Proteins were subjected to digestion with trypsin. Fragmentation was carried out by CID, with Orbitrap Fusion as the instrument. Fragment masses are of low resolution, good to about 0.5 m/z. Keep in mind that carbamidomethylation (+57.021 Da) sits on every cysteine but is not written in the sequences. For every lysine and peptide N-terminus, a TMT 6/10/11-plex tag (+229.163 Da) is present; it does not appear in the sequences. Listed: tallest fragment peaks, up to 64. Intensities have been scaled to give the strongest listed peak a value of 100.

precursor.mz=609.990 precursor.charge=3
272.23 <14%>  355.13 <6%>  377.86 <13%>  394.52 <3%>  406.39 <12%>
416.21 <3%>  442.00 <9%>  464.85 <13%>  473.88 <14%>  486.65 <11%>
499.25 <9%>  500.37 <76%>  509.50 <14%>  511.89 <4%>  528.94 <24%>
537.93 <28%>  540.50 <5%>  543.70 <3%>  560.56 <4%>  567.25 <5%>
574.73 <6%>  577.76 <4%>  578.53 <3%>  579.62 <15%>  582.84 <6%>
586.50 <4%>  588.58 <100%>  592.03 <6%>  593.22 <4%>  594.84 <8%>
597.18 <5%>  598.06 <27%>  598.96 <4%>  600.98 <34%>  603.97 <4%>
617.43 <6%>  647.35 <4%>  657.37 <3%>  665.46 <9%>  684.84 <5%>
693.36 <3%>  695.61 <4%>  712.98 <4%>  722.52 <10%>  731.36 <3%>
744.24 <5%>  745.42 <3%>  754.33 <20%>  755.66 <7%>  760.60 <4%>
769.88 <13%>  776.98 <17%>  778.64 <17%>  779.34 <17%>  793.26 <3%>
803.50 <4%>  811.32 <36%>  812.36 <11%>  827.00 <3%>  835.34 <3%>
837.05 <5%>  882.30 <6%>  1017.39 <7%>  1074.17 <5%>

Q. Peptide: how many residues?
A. The peptide is 20 residues long.

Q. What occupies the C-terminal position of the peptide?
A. Arginine, written R.

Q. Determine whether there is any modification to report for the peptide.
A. No modification to report.

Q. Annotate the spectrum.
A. 272.23 is y2 +PR | 499.25 is y5 +GGL | 657.37 is y7 +GT | 754.33 is y8 +P | 377.86 is y8^2 | 811.32 is y9 +G | 406.39 is y9^2 | 882.30 is y10 +A | 617.43 is b5 | 731.36 is b7 +GG | 473.88 is b10^2 +GGT | 1017.39 is b11 +A | 509.50 is b11^2 | 537.93 is b12^2 +G | 665.46 is b15^2 +PGT | 722.52 is b17^2 +GG | 778.64 is b18^2 +L | 793.26 is y9-H2O | 464.85 is b10-H2O^2 | 500.37 is b11-H2O^2 | 528.94 is b12-H2O^2 | 769.88 is b18-H2O^2 | 442.00 is y10^2 or y4 | 812.36 is y9 M+1

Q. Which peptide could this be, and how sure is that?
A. SGSGVGGGGTAGPGTGGLPR (confidence 0.99)

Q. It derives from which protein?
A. Mitochondrial import receptor subunit TOM70 (TOMM70, O94826), residues 19 to 38.